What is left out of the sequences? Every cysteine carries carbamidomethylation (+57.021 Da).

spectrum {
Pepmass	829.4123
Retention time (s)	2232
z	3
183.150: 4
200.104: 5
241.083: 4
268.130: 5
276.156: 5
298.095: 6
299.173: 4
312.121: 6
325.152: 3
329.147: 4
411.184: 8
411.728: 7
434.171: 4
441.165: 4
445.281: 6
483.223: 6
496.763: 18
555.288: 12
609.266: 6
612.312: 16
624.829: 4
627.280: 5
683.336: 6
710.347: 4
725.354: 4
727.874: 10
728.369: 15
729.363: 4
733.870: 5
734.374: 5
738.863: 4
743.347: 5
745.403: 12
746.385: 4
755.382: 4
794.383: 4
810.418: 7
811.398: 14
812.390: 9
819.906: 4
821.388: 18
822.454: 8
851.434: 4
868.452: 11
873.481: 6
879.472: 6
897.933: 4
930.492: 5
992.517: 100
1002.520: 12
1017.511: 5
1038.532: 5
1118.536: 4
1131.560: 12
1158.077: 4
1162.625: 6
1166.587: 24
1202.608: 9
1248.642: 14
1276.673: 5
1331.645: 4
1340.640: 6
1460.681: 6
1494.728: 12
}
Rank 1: GPP[+15.9949]GSAGSP[+15.9949]GKDGLNGLP[+15.9949]GPIGP[+15.9949]P[+15.9949]GPR
P(correct): 20%
Could also be: GPP[+15.9949]GSAGSP[+15.9949]GKDGLNGLP[+15.9949]GPIGPP[+15.9949]GP[+15.9949]R (prob. 20%); anything else (prob. 60%)
These differ only in where the modification sits.
Measured neutral mass: 2485.215 Da
Peak labels, assuming the first:
- 992.517: y10
- 1166.587: y25++
- 496.763: y10++
- 612.312: y6
- 555.288: y5
- 1494.728: b17
- 1002.520: y21++
- 822.454: y8
- 411.728: y8++
- 879.472: y9
- 483.223: b6
- 1162.625: y12
- 609.266: b8-H2O
- 1276.673: y13
- 930.492: y19++
- 627.280: b8
- 268.130: b3
- 1158.077: y25-NH3++
- 329.147: P[+15.9949]GSA internal
- 299.173: P[+15.9949]GK internal
- 738.863: b17-H2O++
- 325.152: b4

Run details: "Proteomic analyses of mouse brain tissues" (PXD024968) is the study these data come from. Sample source (organism): Mus musculus. Proteolysis: trypsin. Spectra were acquired by HCD fragmentation; the instrument was Q Exactive HF.